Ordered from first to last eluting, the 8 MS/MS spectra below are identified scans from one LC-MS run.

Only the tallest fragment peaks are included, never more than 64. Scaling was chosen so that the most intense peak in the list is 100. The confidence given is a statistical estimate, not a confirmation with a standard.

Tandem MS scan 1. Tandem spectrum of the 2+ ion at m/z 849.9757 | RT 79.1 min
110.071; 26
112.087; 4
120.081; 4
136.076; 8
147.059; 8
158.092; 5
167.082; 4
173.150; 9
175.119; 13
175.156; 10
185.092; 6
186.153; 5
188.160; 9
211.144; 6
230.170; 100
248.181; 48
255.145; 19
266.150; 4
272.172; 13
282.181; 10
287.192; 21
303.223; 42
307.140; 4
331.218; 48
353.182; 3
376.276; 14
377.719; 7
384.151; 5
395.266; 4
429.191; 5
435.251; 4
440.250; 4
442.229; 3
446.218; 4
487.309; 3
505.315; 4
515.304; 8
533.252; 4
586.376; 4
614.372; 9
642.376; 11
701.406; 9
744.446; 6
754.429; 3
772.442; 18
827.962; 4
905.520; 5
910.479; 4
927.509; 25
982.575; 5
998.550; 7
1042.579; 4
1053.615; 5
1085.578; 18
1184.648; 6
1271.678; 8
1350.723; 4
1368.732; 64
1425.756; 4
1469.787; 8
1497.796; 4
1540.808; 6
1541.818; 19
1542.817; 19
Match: [+229.1629]-TPSVSAPLALSC[+71.0371]PR
Estimated confidence: 0.90
Peak labels:
110.071; 26 unknown
112.087; 4 imm R-NH3
120.081; 4 unknown
136.076; 8 unknown
147.059; 8 unknown
158.092; 5 y1-NH3
167.082; 4 internal PS-H2O
173.150; 9 unknown
175.119; 13 y1
175.156; 10 unknown
185.092; 6 internal PS
186.153; 5 unknown
188.160; 9 unknown
211.144; 6 internal PL
230.170; 100 cleaved tag
248.181; 48 unknown
255.145; 19 y2-NH3
266.150; 4 unknown
272.172; 13 y2
282.181; 10 internal APL
287.192; 21 unknown
303.223; 42 a1
307.140; 4 unknown
331.218; 48 b1
353.182; 3 unknown
376.276; 14 unknown
377.719; 7 unknown
384.151; 5 unknown
395.266; 4 internal PLAL
429.191; 5 y3-NH3
435.251; 4 unknown
440.250; 4 unknown
442.229; 3 internal PSVSA
446.218; 4 y3
487.309; 3 a3
505.315; 4 unknown
515.304; 8 b3
533.252; 4 y4
586.376; 4 a4
614.372; 9 b4
642.376; 11 unknown
701.406; 9 b5
744.446; 6 a6
754.429; 3 b6-H2O
772.442; 18 b6
827.962; 4 unknown
905.520; 5 unknown
910.479; 4 y8-NH3
927.509; 25 y8
982.575; 5 b8
998.550; 7 y9
1042.579; 4 unknown
1053.615; 5 b9
1085.578; 18 y10
1184.648; 6 y11
1271.678; 8 y12
1350.723; 4 y13-H2O
1368.732; 64 y13
1425.756; 4 unknown
1469.787; 8 unknown
1497.796; 4 unknown
1540.808; 6 unknown
1541.818; 19 unknown
1542.817; 19 unknown

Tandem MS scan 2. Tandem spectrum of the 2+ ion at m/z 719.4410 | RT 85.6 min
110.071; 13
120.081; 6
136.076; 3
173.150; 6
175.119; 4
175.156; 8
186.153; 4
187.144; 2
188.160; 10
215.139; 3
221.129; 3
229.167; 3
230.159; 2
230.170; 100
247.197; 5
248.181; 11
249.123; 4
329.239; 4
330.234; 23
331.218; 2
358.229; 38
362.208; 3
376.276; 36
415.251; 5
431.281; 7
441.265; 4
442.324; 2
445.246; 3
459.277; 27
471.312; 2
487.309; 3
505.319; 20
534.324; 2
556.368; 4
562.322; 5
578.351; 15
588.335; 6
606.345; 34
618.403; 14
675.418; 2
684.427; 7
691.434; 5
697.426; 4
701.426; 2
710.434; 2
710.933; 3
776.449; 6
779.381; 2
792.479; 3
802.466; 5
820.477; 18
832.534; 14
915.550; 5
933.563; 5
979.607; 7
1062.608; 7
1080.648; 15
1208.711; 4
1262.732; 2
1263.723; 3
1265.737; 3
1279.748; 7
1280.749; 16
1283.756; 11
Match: [TMT6plex]-QTFITLEK[TMT6plex]
Estimated confidence: 0.99
Explained intensity: 71% | Bonds covered: 6 of 7
Peak labels:
110.071; 13 unknown
120.081; 6 imm F
136.076; 3 unknown
173.150; 6 unknown
175.119; 4 unknown
175.156; 8 unknown
186.153; 4 unknown
187.144; 2 internal IT-CO
188.160; 10 unknown
215.139; 3 internal IT
221.129; 3 internal TF-CO
229.167; 3 unknown
230.159; 2 unknown
230.170; 100 cleaved tag
247.197; 5 unknown
248.181; 11 unknown
249.123; 4 internal TF
329.239; 4 unknown
330.234; 23 a1
331.218; 2 unknown
358.229; 38 b1
362.208; 3 internal TFI
376.276; 36 y1
415.251; 5 unknown
431.281; 7 a2
441.265; 4 b2-H2O
442.324; 2 unknown
445.246; 3 unknown
459.277; 27 b2
471.312; 2 unknown
487.309; 3 y2-H2O
505.319; 20 y2
534.324; 2 unknown
556.368; 4 unknown
562.322; 5 unknown
578.351; 15 a3
588.335; 6 b3-H2O
606.345; 34 b3
618.403; 14 y3
675.418; 2 unknown
684.427; 7 unknown
691.434; 5 unknown
697.426; 4 unknown
701.426; 2 b4-H2O
710.434; 2 precursor-H2O 2+
710.933; 3 precursor-NH3 2+
776.449; 6 unknown
779.381; 2 unknown
792.479; 3 a5
802.466; 5 b5-H2O
820.477; 18 b5
832.534; 14 y5
915.550; 5 b6-H2O
933.563; 5 b6
979.607; 7 y6
1062.608; 7 b7
1080.648; 15 y7
1208.711; 4 unknown
1262.732; 2 unknown
1263.723; 3 unknown
1265.737; 3 unknown
1279.748; 7 unknown
1280.749; 16 unknown
1283.756; 11 unknown

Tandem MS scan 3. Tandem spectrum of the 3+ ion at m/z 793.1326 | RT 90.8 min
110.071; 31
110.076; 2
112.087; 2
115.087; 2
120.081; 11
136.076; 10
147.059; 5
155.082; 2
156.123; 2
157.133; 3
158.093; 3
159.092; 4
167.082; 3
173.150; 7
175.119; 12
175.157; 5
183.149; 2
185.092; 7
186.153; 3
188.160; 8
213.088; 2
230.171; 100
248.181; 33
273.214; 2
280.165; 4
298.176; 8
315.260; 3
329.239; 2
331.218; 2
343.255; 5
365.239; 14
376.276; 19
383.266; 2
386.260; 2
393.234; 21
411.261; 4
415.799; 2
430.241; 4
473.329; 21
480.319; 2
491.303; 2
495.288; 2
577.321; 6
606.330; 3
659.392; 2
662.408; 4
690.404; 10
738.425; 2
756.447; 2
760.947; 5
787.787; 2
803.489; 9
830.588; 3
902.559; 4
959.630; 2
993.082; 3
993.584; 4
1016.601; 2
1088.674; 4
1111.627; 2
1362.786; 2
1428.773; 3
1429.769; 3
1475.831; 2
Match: [+229.1629]-YPSIIVNC[+71.0371]VEEK[+229.1629]PK[+229.1629]
Estimated confidence: 0.90
Peak labels:
110.071; 31 unknown
110.076; 2 unknown
112.087; 2 unknown
115.087; 2 unknown
120.081; 11 unknown
136.076; 10 imm Y
147.059; 5 unknown
155.082; 2 unknown
156.123; 2 unknown
157.133; 3 unknown
158.093; 3 unknown
159.092; 4 unknown
167.082; 3 unknown
173.150; 7 unknown
175.119; 12 unknown
175.157; 5 unknown
183.149; 2 unknown
185.092; 7 unknown
186.153; 3 unknown
188.160; 8 unknown
213.088; 2 unknown
230.171; 100 cleaved tag
248.181; 33 unknown
273.214; 2 unknown
280.165; 4 internal PSI-H2O
298.176; 8 internal PSI
315.260; 3 unknown
329.239; 2 unknown
331.218; 2 unknown
343.255; 5 unknown
365.239; 14 a1
376.276; 19 y1
383.266; 2 unknown
386.260; 2 unknown
393.234; 21 b1
411.261; 4 internal PSII
415.799; 2 y3 2+
430.241; 4 unknown
473.329; 21 y2
480.319; 2 y4 2+
491.303; 2 unknown
495.288; 2 unknown
577.321; 6 b3
606.330; 3 unknown
659.392; 2 unknown
662.408; 4 a4
690.404; 10 b4
738.425; 2 y8 2+
756.447; 2 unknown
760.947; 5 unknown
787.787; 2 unknown
803.489; 9 b5
830.588; 3 y3
902.559; 4 b6
959.630; 2 y4
993.082; 3 y13 2+
993.584; 4 y13 2+ iso1
1016.601; 2 b7
1088.674; 4 y5
1111.627; 2 unknown
1362.786; 2 unknown
1428.773; 3 unknown
1429.769; 3 unknown
1475.831; 2 y8

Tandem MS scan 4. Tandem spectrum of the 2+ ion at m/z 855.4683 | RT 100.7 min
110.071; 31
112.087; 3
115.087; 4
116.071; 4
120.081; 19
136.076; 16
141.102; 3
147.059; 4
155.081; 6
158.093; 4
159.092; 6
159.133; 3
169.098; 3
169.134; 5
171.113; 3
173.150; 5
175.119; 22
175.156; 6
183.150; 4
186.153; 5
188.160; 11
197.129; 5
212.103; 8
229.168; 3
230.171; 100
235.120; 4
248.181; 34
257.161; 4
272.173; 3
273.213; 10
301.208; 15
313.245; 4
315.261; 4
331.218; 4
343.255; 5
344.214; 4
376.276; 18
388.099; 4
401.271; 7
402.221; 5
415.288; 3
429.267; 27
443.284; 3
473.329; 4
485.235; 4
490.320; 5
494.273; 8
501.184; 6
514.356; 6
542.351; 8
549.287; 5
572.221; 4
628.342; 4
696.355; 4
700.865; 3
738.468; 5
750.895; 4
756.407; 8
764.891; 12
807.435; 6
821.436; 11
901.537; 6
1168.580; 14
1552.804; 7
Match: [TMT6plex]-AQIPVYWEGYVR
Estimated confidence: 0.99
Explained intensity: 46% | Bonds covered: 7 of 11
Peak labels:
110.071; 31 unknown
112.087; 3 imm R-NH3
115.087; 4 unknown
116.071; 4 unknown
120.081; 19 unknown
136.076; 16 imm Y
141.102; 3 unknown
147.059; 4 unknown
155.081; 6 unknown
158.093; 4 y1-NH3
159.092; 6 imm W
159.133; 3 unknown
169.098; 3 unknown
169.134; 5 unknown
171.113; 3 unknown
173.150; 5 unknown
175.119; 22 y1
175.156; 6 unknown
183.150; 4 unknown
186.153; 5 unknown
188.160; 11 unknown
197.129; 5 unknown
212.103; 8 unknown
229.168; 3 unknown
230.171; 100 cleaved tag
235.120; 4 unknown
248.181; 34 unknown
257.161; 4 y2-NH3
272.173; 3 unknown
273.213; 10 a1
301.208; 15 b1
313.245; 4 unknown
315.261; 4 unknown
331.218; 4 unknown
343.255; 5 unknown
344.214; 4 unknown
376.276; 18 unknown
388.099; 4 unknown
401.271; 7 a2
402.221; 5 unknown
415.288; 3 unknown
429.267; 27 b2
443.284; 3 unknown
473.329; 4 unknown
485.235; 4 unknown
490.320; 5 unknown
494.273; 8 y4
501.184; 6 unknown
514.356; 6 a3
542.351; 8 b3
549.287; 5 unknown
572.221; 4 unknown
628.342; 4 unknown
696.355; 4 y11-H2O 2+
700.865; 3 unknown
738.468; 5 b5
750.895; 4 unknown
756.407; 8 unknown
764.891; 12 unknown
807.435; 6 unknown
821.436; 11 unknown
901.537; 6 b6
1168.580; 14 y9
1552.804; 7 unknown

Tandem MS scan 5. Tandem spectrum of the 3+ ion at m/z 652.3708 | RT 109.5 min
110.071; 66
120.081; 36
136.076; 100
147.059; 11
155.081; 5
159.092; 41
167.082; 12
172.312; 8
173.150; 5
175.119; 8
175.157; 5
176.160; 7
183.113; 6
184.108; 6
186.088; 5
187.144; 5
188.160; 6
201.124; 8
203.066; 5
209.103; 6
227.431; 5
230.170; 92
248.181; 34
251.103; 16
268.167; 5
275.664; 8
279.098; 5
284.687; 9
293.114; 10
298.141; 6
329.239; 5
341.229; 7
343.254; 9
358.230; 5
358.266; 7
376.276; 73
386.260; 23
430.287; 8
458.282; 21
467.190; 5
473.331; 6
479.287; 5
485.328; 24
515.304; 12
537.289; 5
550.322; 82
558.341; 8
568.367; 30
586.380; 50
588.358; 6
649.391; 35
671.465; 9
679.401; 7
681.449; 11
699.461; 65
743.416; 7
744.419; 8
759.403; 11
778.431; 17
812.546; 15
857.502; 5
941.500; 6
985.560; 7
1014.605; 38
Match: [+229.1629]-GVVTLLSDYEVC[+71.0371]K[+229.1629]
Estimated confidence: 0.90
Peak labels:
110.071; 66 unknown
120.081; 36 unknown
136.076; 100 imm Y
147.059; 11 unknown
155.081; 5 unknown
159.092; 41 unknown
167.082; 12 unknown
172.312; 8 unknown
173.150; 5 unknown
175.119; 8 unknown
175.157; 5 unknown
176.160; 7 unknown
183.113; 6 internal VT-H2O
184.108; 6 unknown
186.088; 5 unknown
187.144; 5 unknown
188.160; 6 unknown
201.124; 8 internal VT
203.066; 5 internal SD
209.103; 6 unknown
227.431; 5 unknown
230.170; 92 cleaved tag
248.181; 34 unknown
251.103; 16 internal DY-CO
268.167; 5 unknown
275.664; 8 y2 2+
279.098; 5 internal DY
284.687; 9 unknown
293.114; 10 internal YE
298.141; 6 unknown
329.239; 5 unknown
341.229; 7 unknown
343.254; 9 unknown
358.230; 5 unknown
358.266; 7 a2
376.276; 73 y1
386.260; 23 b2
430.287; 8 unknown
458.282; 21 unknown
467.190; 5 unknown
473.331; 6 unknown
479.287; 5 unknown
485.328; 24 b3
515.304; 12 unknown
537.289; 5 unknown
550.322; 82 y2
558.341; 8 unknown
568.367; 30 b4-H2O
586.380; 50 b4
588.358; 6 unknown
649.391; 35 y3
671.465; 9 a5
679.401; 7 unknown
681.449; 11 b5-H2O
699.461; 65 b5
743.416; 7 unknown
744.419; 8 unknown
759.403; 11 unknown
778.431; 17 y4
812.546; 15 b6
857.502; 5 unknown
941.500; 6 y5
985.560; 7 unknown
1014.605; 38 b8

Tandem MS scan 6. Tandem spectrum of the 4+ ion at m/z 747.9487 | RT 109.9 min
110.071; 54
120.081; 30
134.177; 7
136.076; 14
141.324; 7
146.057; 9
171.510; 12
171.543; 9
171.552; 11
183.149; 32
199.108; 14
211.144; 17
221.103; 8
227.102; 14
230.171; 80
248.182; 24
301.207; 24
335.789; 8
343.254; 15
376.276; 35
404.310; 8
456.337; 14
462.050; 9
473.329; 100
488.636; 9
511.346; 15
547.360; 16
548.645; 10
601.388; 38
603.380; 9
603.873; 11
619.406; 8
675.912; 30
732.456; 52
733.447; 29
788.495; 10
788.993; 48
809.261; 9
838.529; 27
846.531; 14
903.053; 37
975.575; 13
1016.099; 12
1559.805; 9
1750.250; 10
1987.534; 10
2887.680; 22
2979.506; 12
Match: [TMT6plex]-APIPQK[TMT6plex]QEILVEPEPLFGAPK[TMT6plex]
Estimated confidence: 0.99
Explained intensity: 61% | Bonds covered: 12 of 20
Peak labels:
110.071; 54 unknown
120.081; 30 imm F
134.177; 7 unknown
136.076; 14 unknown
141.324; 7 unknown
146.057; 9 unknown
171.510; 12 unknown
171.543; 9 unknown
171.552; 11 unknown
183.149; 32 internal PI-CO
199.108; 14 internal EP-CO
211.144; 17 internal PI
221.103; 8 unknown
227.102; 14 internal EP
230.171; 80 cleaved tag
248.182; 24 unknown
301.207; 24 b1
335.789; 8 unknown
343.254; 15 unknown
376.276; 35 y1
404.310; 8 unknown
456.337; 14 unknown
462.050; 9 unknown
473.329; 100 y2
488.636; 9 unknown
511.346; 15 b3
547.360; 16 b6 2+
548.645; 10 unknown
601.388; 38 y4
603.380; 9 unknown
603.873; 11 unknown
619.406; 8 unknown
675.912; 30 b8 2+
732.456; 52 b9 2+
733.447; 29 unknown
788.495; 10 unknown
788.993; 48 b10 2+
809.261; 9 unknown
838.529; 27 b11 2+
846.531; 14 unknown
903.053; 37 b12 2+
975.575; 13 unknown
1016.099; 12 b14 2+
1559.805; 9 unknown
1750.250; 10 unknown
1987.534; 10 unknown
2887.680; 22 unknown
2979.506; 12 unknown

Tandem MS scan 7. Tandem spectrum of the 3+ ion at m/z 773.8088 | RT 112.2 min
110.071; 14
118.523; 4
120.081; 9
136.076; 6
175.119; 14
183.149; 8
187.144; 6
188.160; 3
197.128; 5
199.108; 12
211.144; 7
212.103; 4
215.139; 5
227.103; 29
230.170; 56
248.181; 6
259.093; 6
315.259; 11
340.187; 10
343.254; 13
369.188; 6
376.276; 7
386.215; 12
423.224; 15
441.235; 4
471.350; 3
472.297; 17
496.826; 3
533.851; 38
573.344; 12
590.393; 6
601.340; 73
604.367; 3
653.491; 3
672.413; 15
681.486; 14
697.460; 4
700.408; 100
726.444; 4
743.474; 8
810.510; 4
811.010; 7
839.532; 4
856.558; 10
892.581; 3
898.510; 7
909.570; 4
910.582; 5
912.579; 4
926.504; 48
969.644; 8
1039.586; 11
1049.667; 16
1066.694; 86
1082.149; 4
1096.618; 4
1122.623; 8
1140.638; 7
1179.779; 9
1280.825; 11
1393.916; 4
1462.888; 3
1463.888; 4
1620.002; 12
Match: [TMT6plex]-IEEVPELTLPIIK[TMT6plex]PNR
Estimated confidence: 0.99
Explained intensity: 88% | Bonds covered: 13 of 15
Peak labels:
110.071; 14 unknown
118.523; 4 unknown
120.081; 9 unknown
136.076; 6 unknown
175.119; 14 y1
183.149; 8 internal LP-CO
187.144; 6 internal LT-CO
188.160; 3 unknown
197.128; 5 internal VP
199.108; 12 internal PE-CO
211.144; 7 internal LP
212.103; 4 internal PN
215.139; 5 internal LT
227.103; 29 internal PE
230.170; 56 cleaved tag
248.181; 6 unknown
259.093; 6 internal EE
315.259; 11 a1
340.187; 10 internal PEL
343.254; 13 b1
369.188; 6 y3-NH3
376.276; 7 unknown
386.215; 12 y3
423.224; 15 unknown
441.235; 4 internal PELT
471.350; 3 internal IK[TMT6plex]
472.297; 17 b2
496.826; 3 unknown
533.851; 38 y7 2+
573.344; 12 a3
590.393; 6 y8 2+
601.340; 73 b3
604.367; 3 unknown
653.491; 3 unknown
672.413; 15 a4
681.486; 14 internal PIIK[TMT6plex]
697.460; 4 y10 2+
700.408; 100 b4
726.444; 4 y4-NH3
743.474; 8 y4
810.510; 4 y12 2+
811.010; 7 y12 2+ iso1
839.532; 4 y5-NH3
856.558; 10 y5
892.581; 3 internal PIIK[TMT6plex]PN
898.510; 7 a6
909.570; 4 unknown
910.582; 5 unknown
912.579; 4 unknown
926.504; 48 b6
969.644; 8 y6
1039.586; 11 b7
1049.667; 16 y7-NH3
1066.694; 86 y7
1082.149; 4 unknown
1096.618; 4 unknown
1122.623; 8 b8-H2O
1140.638; 7 b8
1179.779; 9 y8
1280.825; 11 y9
1393.916; 4 y10
1462.888; 3 unknown
1463.888; 4 unknown
1620.002; 12 y12

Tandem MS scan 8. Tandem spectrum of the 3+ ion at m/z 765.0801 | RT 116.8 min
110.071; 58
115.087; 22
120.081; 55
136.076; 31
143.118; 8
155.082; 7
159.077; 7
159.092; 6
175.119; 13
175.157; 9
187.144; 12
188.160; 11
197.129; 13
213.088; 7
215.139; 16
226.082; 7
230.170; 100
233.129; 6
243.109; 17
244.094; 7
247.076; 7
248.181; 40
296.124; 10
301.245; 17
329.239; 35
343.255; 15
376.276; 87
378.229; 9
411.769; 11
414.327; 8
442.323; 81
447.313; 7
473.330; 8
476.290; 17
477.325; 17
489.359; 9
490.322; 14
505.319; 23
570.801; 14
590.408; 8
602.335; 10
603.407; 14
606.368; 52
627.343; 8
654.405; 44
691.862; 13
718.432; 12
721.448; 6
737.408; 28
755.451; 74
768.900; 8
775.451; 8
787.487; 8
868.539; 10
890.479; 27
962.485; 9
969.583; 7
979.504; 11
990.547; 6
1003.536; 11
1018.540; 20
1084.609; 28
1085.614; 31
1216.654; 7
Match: [TMT6plex]-VIPDTLTDMVNQMTEK[TMT6plex]
Estimated confidence: 0.99
Explained intensity: 50% | Bonds covered: 12 of 15
Peak labels:
110.071; 58 unknown
115.087; 22 unknown
120.081; 55 unknown
136.076; 31 unknown
143.118; 8 unknown
155.082; 7 unknown
159.077; 7 unknown
159.092; 6 unknown
175.119; 13 unknown
175.157; 9 unknown
187.144; 12 unknown
188.160; 11 unknown
197.129; 13 unknown
213.088; 7 unknown
215.139; 16 unknown
226.082; 7 unknown
230.170; 100 cleaved tag
233.129; 6 unknown
243.109; 17 unknown
244.094; 7 unknown
247.076; 7 unknown
248.181; 40 unknown
296.124; 10 unknown
301.245; 17 a1
329.239; 35 b1
343.255; 15 unknown
376.276; 87 y1
378.229; 9 unknown
411.769; 11 unknown
414.327; 8 a2
442.323; 81 b2
447.313; 7 unknown
473.330; 8 unknown
476.290; 17 unknown
477.325; 17 unknown
489.359; 9 unknown
490.322; 14 unknown
505.319; 23 y2
570.801; 14 unknown
590.408; 8 unknown
602.335; 10 unknown
603.407; 14 unknown
606.368; 52 y3
627.343; 8 unknown
654.405; 44 b4
691.862; 13 unknown
718.432; 12 unknown
721.448; 6 unknown
737.408; 28 y4
755.451; 74 b5
768.900; 8 unknown
775.451; 8 unknown
787.487; 8 unknown
868.539; 10 b6
890.479; 27 unknown
962.485; 9 y6-NH3
969.583; 7 b7
979.504; 11 y6
990.547; 6 unknown
1003.536; 11 unknown
1018.540; 20 unknown
1084.609; 28 b8
1085.614; 31 b8 iso1
1216.654; 7 unknown

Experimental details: This one is from Homo sapiens. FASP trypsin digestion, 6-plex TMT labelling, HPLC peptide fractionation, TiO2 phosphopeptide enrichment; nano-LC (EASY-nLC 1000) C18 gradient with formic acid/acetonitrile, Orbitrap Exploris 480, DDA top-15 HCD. The peptides come from proteins digested with trypsin. The data were collected using HCD fragmentation.